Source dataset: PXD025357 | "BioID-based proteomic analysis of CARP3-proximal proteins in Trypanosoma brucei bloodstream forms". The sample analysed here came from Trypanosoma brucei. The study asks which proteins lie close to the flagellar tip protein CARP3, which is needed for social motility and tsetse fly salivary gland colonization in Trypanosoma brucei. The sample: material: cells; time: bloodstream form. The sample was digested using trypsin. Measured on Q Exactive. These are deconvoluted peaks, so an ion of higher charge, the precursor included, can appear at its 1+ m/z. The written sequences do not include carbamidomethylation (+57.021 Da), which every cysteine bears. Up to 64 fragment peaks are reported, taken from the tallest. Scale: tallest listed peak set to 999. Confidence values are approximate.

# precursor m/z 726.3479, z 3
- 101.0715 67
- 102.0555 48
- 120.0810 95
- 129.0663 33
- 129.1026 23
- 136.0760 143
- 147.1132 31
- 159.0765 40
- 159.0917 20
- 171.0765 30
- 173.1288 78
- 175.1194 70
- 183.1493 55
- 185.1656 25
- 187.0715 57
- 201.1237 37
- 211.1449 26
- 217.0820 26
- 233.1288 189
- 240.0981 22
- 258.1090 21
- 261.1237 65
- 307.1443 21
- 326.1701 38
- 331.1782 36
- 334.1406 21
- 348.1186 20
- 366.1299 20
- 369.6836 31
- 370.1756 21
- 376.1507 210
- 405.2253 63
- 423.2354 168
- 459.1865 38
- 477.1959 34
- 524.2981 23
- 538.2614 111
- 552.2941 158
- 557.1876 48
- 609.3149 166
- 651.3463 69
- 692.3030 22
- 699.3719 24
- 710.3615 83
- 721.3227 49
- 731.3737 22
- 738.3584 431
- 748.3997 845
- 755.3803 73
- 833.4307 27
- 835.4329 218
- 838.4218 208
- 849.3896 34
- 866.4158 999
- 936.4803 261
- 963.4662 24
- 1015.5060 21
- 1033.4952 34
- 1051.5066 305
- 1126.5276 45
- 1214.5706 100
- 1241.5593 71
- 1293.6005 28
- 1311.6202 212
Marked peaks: 101.0715 = Q immonium, 102.0555 = E immonium, 120.0810 = F immonium, 136.0760 = Y immonium, 159.0765 = int. GE-CO, 175.1194 = y1+, 183.1493 = int. PI-CO, 187.0715 = int. GE, 211.1449 = int. PI, 217.0820 = int. DT, 240.0981 = int. EQ-H2O, 258.1090 = int. EQ, 261.1237 = y4-NH3++, 326.1701 = int. PID, 334.1406 = int. FGE, 369.6836 = b6++, 376.1507 = int. PYD, 405.2253 = b3+, 423.2354 = y3+, 477.1959 = int. PYDT, 524.2981 = a4+, 538.2614 = y4+, 552.2941 = b4+, 609.3149 = b5+, 651.3463 = y5+, 710.3615 = a6+, 731.3737 = y6-NH3+, 738.3584 = b6+, 748.3997 = y6+, 835.4329 = y7+, 838.4218 = a7+, 849.3896 = b7-NH3+, 866.4158 = b7+, 936.4803 = y8+, 963.4662 = b8+, 1033.4952 = y9-H2O+, 1051.5066 = y9+, 1126.5276 = b9+, 1214.5706 = y10+, 1241.5593 = b10+, 1311.6202 = y11+
Rank 1: RTFFGEQPYDTSPIDFTR
Confidence: 99%
PTMs: none | Chemical formula: C99H141N25O31 | Mass error: -0.3 ppm | Intensity explained: 86% | Bond coverage: 14 of 17 | From protein: Acetyl-CoA carboxylase, putative (Tb08.10K10.720, Q57YR7) | Location: 385-402 | Protein's organism: Trypanosoma brucei | Termini: one end was not made by the enzyme | Residues whose order the peaks leave open: R1-F3, F16-T17